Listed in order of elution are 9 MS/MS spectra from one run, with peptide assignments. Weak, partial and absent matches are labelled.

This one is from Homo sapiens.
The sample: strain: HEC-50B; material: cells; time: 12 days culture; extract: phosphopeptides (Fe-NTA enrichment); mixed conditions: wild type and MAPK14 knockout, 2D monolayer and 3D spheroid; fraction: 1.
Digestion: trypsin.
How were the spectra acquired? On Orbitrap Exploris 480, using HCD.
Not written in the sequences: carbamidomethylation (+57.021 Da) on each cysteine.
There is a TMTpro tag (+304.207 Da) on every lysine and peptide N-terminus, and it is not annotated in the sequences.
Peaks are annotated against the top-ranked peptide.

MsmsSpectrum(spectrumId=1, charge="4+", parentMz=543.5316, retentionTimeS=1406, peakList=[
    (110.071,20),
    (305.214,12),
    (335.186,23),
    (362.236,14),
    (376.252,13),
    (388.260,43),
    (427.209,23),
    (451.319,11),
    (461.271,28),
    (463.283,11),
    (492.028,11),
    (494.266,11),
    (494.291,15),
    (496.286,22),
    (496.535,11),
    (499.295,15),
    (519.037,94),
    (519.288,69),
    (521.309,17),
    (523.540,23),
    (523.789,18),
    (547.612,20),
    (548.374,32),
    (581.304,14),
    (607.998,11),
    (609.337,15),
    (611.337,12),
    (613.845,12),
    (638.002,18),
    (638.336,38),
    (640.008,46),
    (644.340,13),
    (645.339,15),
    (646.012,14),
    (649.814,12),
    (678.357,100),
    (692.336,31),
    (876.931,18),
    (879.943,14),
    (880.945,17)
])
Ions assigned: y1 +K (451.32) | y2 +P (548.37) | y4(2+) +AR (388.26) | y6(2+) +HE (521.31) | y9(3+) +PSR (461.27) | b1 +A (376.25) | b2 +S (463.28) | b4-98 (692.34) | b9-98(2+) (649.81) | precursor-98(4+) (519.04) | Imm-H (110.07) | whole tag (305.21) | precursor-98(4+) 13C (519.29)
Proposed peptides:
1) ASCS[+79.9663]PSRHEARPK (prob. 90%)
2) ASCSPS[+79.9663]RHEARPK (prob. 5%)
The peaks do not settle the modification site.
Cleavages seen: 7 of 12

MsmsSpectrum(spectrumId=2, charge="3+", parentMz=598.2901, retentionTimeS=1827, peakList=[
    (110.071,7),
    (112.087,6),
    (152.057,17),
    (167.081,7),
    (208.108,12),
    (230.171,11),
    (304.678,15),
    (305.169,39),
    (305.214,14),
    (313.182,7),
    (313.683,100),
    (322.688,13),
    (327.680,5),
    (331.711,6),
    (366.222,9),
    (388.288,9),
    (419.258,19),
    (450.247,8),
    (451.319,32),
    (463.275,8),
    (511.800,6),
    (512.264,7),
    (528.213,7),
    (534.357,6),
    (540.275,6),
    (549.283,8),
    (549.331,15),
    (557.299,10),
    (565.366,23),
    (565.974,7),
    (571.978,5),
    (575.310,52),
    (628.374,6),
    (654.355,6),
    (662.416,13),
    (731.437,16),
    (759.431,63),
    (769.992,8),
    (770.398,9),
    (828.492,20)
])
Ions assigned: y1 +K (451.32) | y2 +N (565.37) | y3 +P (662.42) | y3(2+) (331.71) | y6(2+) +PPS[+79.9663] (512.26) | b1 +N (419.26) | y4-98 (731.44) | y4-98(2+) (366.22) | y5-98 (828.49) | y6-98(2+) (463.28) | y7-98(2+) (511.80) | b3-98 (575.31) | whole tag (305.21)
Proposed peptides:
1) NSS[+79.9663]PPPS[+79.9663]PNK (prob. 85%)
2) NS[+79.9663]SPPPS[+79.9663]PNK (prob. 15%)
The peaks do not settle the modification site.
Cleavages seen: 5 of 9

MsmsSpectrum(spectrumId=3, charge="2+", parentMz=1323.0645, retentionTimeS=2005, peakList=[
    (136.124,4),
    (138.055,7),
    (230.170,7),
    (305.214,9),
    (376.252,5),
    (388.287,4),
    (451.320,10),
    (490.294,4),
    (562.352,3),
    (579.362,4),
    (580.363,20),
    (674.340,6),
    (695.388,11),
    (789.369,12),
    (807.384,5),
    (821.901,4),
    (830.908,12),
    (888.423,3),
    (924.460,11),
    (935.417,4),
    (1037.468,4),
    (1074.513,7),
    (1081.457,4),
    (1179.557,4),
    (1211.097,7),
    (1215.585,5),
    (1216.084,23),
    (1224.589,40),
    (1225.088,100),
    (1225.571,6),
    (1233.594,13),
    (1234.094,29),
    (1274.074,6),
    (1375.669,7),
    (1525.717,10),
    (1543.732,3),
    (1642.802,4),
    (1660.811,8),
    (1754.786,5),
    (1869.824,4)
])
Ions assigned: y1 +K (451.32) | y2 +E (580.36) | y3 +D (695.39) | y5 +ND (924.46) | b1 +A (376.25) | b2 +N (490.29) | y2-18 (562.35) | y10-98 (1375.67) | y12-98 (1660.81) | y12-98(2+) (830.91) | y13-98(2+) (888.42) | b4-98 (674.34) | b5-98 (789.37) | b7-98 (1074.51) | precursor-98(2+) (1274.07) | whole tag (305.21)
Proposed peptides:
1) ANS[+79.9663]DDERPVAS[+79.9663]DNDDEK (prob. 99%)
Cleavages seen: 6 of 16

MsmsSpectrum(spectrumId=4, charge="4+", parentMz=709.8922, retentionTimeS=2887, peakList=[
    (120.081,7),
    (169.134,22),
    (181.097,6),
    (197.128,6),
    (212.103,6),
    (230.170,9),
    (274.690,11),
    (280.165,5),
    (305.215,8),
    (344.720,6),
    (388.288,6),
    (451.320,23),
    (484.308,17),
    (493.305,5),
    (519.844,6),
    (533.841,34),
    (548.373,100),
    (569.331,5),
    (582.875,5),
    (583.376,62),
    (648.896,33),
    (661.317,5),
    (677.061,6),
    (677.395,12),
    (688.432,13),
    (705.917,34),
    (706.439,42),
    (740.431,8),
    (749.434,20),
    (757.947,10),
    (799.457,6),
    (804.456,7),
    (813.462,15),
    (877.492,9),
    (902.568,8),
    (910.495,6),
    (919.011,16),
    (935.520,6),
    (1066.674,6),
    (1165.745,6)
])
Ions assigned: y1 +K (451.32) | y2 +P (548.37) | y2(2+) (274.69) | y4 +GT (706.44) | y6 +PV (902.57) | b3(2+) +KTE (484.31) | b4 +V (1066.67) | b4(2+) (533.84) | b5 +V (1165.75) | b5(2+) (583.38) | b6(2+) +M (648.90) | b7(2+) +N (705.92) | b8(2+) +S (749.43) | b9(2+) +Q (813.46) | b10(2+) +Q (877.49) | y4-18 (688.43) | y4-18(2+) (344.72) | y7-98(2+) (493.31) | b8-18(2+) (740.43) | b9-18(2+) (804.46) | b11-98(2+) (919.01) | int. PV-28 (169.13) | int. PV (197.13) | whole tag (305.22)
Proposed peptides:
1) KTEVVMNSQQT[+79.9663]PVGTPK (prob. 98%)
Cleavages seen: 12 of 16

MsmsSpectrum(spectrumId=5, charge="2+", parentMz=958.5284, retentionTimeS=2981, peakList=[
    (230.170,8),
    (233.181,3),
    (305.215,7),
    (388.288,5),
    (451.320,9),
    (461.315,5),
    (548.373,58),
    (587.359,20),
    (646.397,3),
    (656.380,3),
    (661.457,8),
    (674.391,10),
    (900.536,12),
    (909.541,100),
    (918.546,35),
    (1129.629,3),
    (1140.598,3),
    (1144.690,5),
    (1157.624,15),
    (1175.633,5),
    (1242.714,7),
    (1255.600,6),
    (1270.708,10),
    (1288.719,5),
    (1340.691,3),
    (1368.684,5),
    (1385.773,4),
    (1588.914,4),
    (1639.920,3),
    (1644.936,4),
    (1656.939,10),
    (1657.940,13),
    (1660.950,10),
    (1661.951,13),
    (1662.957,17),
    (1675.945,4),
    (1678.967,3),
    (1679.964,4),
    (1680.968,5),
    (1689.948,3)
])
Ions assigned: y1 +K (451.32) | y2 +P (548.37) | y3 +I (661.46) | y8 (1144.69) | b1 +R (461.32) | b9 (1255.60) | b10 +I (1368.68) | b3-98 (587.36) | b4-98 (674.39) | b9-98 (1157.62) | b10-98 (1270.71) | a10 (1340.69) | precursor-98(2+) (909.54) | whole tag (305.22)
Proposed peptides:
1) RGS[+79.9663]SPGSLEIPK (prob. 55%)
2) RGSS[+79.9663]PGSLEIPK (prob. 40%)
The peaks do not settle the modification site.

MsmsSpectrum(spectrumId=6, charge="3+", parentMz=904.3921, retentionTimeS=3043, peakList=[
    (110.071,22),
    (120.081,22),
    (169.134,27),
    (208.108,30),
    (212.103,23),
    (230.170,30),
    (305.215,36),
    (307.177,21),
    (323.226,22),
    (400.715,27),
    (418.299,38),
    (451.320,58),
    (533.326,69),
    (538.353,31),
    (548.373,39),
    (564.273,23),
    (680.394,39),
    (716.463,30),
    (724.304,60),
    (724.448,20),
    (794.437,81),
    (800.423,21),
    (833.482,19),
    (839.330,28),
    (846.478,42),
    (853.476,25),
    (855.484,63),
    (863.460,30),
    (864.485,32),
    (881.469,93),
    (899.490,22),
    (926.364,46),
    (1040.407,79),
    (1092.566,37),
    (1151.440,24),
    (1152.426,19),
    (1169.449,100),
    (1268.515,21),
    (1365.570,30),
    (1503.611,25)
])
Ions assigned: y5 (564.27) | y6 +C (724.30) | y7 +D (839.33) | y8 +S (926.36) | y9 +N (1040.41) | y10 +E (1169.45) | y11 +V (1268.52) | y12 +P (1365.57) | b1 +L (418.30) | b2 +D (533.33) | b3 +F (680.39) | b4 +N (794.44) | b5 +S (881.47) | b8 +PGG (1092.57) | y10-18 (1151.44) | y10-17 (1152.43) | b5-18 (863.46) | a5 (853.48) | int. PGG (212.10) | Imm-F (120.08) | whole tag (305.22)
Proposed peptides:
1) LDFNSPGGSS[+79.9663]PVENSDCSTNSR (prob. 90%)
2) LDFNSPGGS[+79.9663]SPVENSDCSTNSR (prob. 5%)
The peaks do not settle the modification site.
Cleavages seen: 14 of 21

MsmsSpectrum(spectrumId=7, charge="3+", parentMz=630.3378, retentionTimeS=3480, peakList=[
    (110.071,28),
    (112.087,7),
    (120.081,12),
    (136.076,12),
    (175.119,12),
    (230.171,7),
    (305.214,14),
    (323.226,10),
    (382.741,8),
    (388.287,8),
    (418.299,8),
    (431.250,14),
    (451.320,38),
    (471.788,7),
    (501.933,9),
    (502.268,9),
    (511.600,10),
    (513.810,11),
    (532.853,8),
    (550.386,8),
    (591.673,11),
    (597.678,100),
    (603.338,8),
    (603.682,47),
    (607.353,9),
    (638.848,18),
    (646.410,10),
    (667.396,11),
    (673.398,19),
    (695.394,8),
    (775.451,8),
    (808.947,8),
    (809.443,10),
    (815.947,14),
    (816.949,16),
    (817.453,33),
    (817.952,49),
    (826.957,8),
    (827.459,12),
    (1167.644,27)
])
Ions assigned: y1 +R (175.12) | y7 (673.40) | y13-98 (1167.64) | b2-17 (607.35) | b4-17 (775.45) | b5-98(2+) (431.25) | b9-98(2+) (603.34) | b10-98(2+) (638.85) | b11-98(2+) (695.39) | b14-98(2+) (808.95) | precursor-98(3+) (597.68) | Imm-R-17 (112.09) | Imm-Y (136.08) | whole tag (305.21) | b14-98(2+) 13C (809.44)
Proposed peptides:
1) YRPAS[+79.9663]ASVSALIGGR (prob. 95%)
Cleavages seen: 2 of 14

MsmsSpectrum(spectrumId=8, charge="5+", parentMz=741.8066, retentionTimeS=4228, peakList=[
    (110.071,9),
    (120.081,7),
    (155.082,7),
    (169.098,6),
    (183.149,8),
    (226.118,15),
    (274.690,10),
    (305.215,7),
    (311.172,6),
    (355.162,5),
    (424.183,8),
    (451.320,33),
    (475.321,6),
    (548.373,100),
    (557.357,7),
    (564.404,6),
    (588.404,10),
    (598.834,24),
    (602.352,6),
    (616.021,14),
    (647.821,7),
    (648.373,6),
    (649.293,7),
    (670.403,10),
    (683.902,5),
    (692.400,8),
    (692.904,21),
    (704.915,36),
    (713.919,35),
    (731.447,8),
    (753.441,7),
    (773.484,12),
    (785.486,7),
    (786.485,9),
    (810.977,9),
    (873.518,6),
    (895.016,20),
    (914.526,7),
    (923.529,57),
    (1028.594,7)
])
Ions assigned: y1 +K (451.32) | y2 +P (548.37) | y2(2+) (274.69) | y4 +PQ (773.48) | y9(2+) (647.82) | b2 +GL (475.32) | b3 +L (588.40) | b8(2+) (557.36) | b10(2+) +PE (670.40) | b11(2+) +S (713.92) | b13(2+) +PP (810.98) | b15(2+) +PA (895.02) | b16(2+) +G (923.53) | b18(2+) +PL (1028.59) | y9-98(2+) (598.83) | b11-18(2+) (704.92) | b12-18(2+) (753.44) | b16-18(2+) (914.53) | int. GP (155.08) | int. PA (169.10) | int. PQ (226.12) | int. PAGE (355.16) | whole tag (305.22)
Proposed peptides:
1) GLLAQGLRPESPPPAGPLLNGAPAGES[+79.9663]PQPK (prob. 90%)
Cleavages seen: 13 of 30

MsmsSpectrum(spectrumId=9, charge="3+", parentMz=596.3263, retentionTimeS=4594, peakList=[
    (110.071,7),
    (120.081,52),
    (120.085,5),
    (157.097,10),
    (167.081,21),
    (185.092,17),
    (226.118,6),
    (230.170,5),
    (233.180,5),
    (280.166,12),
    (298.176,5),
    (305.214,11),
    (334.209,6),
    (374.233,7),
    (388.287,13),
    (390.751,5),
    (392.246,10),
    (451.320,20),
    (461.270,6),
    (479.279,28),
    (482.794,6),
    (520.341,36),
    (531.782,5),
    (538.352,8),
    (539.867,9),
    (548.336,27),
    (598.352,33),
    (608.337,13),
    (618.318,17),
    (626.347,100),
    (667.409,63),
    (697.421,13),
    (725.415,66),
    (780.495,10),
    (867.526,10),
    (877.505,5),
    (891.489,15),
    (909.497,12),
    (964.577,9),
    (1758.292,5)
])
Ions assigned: y1 +K (451.32) | y2 +S[+79.9663] (618.32) | y6(2+) (531.78) | b1 +S (392.25) | b2 +S (479.28) | b3 +F (626.35) | b4 +V (725.42) | b6 +PS (909.50) | y2-98 (520.34) | y3-98 (667.41) | y3-98(2+) (334.21) | y4-98 (780.50) | y4-98(2+) (390.75) | y5-98 (867.53) | y6-98 (964.58) | y6-98(2+) (482.79) | b2-18 (461.27) | b3-18 (608.34) | b6-18 (891.49) | a3 (598.35) | a4 (697.42) | int. PS-28 (157.10) | int. PS-18 (167.08) | int. PS (185.09) | int. PSL-18 (280.17) | int. PSL (298.18) | Imm-F (120.08) | whole tag (305.21)
Proposed peptides:
1) SSFVPSLFS[+79.9663]K (prob. 99%)
Cleavages seen: 7 of 9